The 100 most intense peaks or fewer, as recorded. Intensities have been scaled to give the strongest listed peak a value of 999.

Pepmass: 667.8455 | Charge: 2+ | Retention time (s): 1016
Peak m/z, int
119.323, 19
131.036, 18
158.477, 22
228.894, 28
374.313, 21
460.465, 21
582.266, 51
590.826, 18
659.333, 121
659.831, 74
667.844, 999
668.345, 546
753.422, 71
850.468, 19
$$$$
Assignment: RFYDKYVSTR (low, 60%); anything else (low, 40%)
Peak identities:
b4: 582.266
precursor-NH3(2+): 659.333
precursor-NH3(2+) M+1: 659.831
precursor(2+): 667.844
precursor(2+) M+1: 668.345
y6: 753.422

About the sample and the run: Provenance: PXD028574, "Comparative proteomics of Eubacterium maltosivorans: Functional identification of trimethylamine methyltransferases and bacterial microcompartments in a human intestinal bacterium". Sample from Eubacterium maltosivorans. Recorded for this sample: material: cells; medium: basal medium with 2.5 g/L peptone and 2.5 g/L yeast extract; treatment: betaine; dose: 20 mM; time: late exponential phase. Enzymatic digestion was performed using trypsin. Fragmentation was carried out by HCD, with Orbitrap Exploris 480 as the instrument.